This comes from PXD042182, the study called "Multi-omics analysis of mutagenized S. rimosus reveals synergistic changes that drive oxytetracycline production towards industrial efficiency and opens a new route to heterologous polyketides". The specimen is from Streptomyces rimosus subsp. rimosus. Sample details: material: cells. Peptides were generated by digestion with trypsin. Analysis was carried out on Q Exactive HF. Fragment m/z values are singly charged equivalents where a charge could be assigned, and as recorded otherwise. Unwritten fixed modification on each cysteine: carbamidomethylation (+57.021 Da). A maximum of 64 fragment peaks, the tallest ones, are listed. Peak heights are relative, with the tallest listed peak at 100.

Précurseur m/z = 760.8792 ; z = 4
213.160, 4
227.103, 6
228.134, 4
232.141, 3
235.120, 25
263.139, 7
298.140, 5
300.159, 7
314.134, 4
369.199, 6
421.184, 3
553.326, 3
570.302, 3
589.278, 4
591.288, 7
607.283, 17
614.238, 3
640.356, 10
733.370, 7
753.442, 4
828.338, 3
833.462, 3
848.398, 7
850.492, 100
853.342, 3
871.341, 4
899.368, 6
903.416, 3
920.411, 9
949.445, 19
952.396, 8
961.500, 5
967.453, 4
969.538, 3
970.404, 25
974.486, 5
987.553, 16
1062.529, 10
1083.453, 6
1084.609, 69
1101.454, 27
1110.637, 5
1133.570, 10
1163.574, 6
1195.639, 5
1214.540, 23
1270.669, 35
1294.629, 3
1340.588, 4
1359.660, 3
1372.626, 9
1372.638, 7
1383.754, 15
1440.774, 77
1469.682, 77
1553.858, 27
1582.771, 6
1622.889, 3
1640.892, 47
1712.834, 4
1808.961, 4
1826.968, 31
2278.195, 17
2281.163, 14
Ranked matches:
  VDGPSGEADAAMLWSLGLGEPHPISALHGR | 99%
Mods: none | Chemical formula: C133H206N38O42S | Error: +0.1 ppm | Explained intensity: 66% | Cleavages seen: 18 of 29 | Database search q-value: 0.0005 | Taxon: Streptomyces rimosus | Observed mass: 3039.488 Da | Stretches of unproven order: V1-D9, G19-E20, A26-L27, G29-R30
Labelled peaks: {"y2 +GR": 232.141, "y3 +H": 369.199, "y5 +AL": 553.326, "y6 +S": 640.356, "y7 +I": 753.442, "y8 +P": 850.492, "y9 +H": 987.553, "y10 +P": 1084.609, "y12 +GE": 1270.669, "y13 +L": 1383.754, "y14 +G": 1440.774, "y15 +L": 1553.858, "y16 +S": 1640.892, "y17 +W": 1826.968, "b9": 828.338, "b10 +A": 899.368, "b11 +A": 970.404, "b12 +M": 1101.454, "b13 +L": 1214.540, "y8-NH3": 833.462, "y9-H2O": 969.538, "y11-H2O": 1195.639, "y16-H2O": 1622.889, "y17-H2O": 1808.961, "b11-H2O": 952.396, "b12-H2O": 1083.453, "int. EP": 227.103, "int. GLG": 228.134, "int. PH": 235.120, "int. GEPH": 421.184}